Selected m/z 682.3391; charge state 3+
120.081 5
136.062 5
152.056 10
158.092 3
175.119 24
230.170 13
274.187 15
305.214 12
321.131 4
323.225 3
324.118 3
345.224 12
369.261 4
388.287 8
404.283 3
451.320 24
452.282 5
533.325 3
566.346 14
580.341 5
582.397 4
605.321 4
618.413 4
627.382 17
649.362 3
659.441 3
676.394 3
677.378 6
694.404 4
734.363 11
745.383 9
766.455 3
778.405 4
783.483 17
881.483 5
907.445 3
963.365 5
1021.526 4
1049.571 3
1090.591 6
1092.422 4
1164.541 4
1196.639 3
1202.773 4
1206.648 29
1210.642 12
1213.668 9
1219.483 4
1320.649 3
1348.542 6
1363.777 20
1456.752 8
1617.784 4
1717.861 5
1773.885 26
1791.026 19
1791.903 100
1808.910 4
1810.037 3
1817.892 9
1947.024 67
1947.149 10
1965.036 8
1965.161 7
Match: [TMTpro]-GEGGEFS[Phospho]VDRPIIER - 0.90
Mods: a TMTpro tag on the N-terminus and phosphorylation on S7
Elemental formula: C79[13C]7H139N22[15N]2O31P
Intensity explained: 19%
Protein match: SERPINE1 mRNA-binding protein 1 (Serbp1, Q9CY58)
Location: 146-160
Taxon: Mus musculus
Neutral mass: 2043.995 Da
Order taken from the database: G1-G4, F6-D9, P11-E14
Interpreted peaks:
120.081 5 immonium F
136.062 5 ?
152.056 10 ?
158.092 3 y1-NH3
175.119 24 y1
230.170 13 ?
274.187 15 ?
305.214 12 tag ion
321.131 4 ?
323.225 3 ?
324.118 3 ?
345.224 12 ?
369.261 4 ?
388.287 8 ?
404.283 3 ?
451.320 24 ?
452.282 5 ?
533.325 3 ?
566.346 14 ?
580.341 5 ?
582.397 4 ?
605.321 4 b4
618.413 4 ?
627.382 17 y5
649.362 3 ?
659.441 3 ?
676.394 3 ?
677.378 6 ?
694.404 4 ?
734.363 11 b5
745.383 9 ?
766.455 3 y6-NH3
778.405 4 ?
783.483 17 y6
881.483 5 y7-NH3
907.445 3 ?
963.365 5 ?
1021.526 4 ?
1049.571 3 ?
1090.591 6 ?
1092.422 4 ?
1164.541 4 b9-H3PO4
1196.639 3 ?
1202.773 4 ?
1206.648 29 ?
1210.642 12 ?
1213.668 9 y10-H3PO4
1219.483 4 ?
1320.649 3 b10-H3PO4
1348.542 6 ?
1363.777 20 ?
1456.752 8 y13-H3PO4
1617.784 4 ?
1717.861 5 ?
1773.885 26 ?
1791.026 19 ?
1791.903 100 ?
1808.910 4 ?
1810.037 3 ?
1817.892 9 ?
1947.024 67 ?
1947.149 10 ?
1965.036 8 ?
1965.161 7 ?

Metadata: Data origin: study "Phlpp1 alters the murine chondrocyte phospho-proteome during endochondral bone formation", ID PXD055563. In terms of species, the sample is from Mus musculus. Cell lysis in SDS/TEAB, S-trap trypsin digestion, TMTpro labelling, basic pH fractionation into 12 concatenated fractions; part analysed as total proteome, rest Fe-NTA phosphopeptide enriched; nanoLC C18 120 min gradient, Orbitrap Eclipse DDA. Conditions of this sample: material: chondrocytes; extract: phosphopeptide enriched (Fe-NTA); fraction: 07. The protein sample was treated with trypsin for digestion.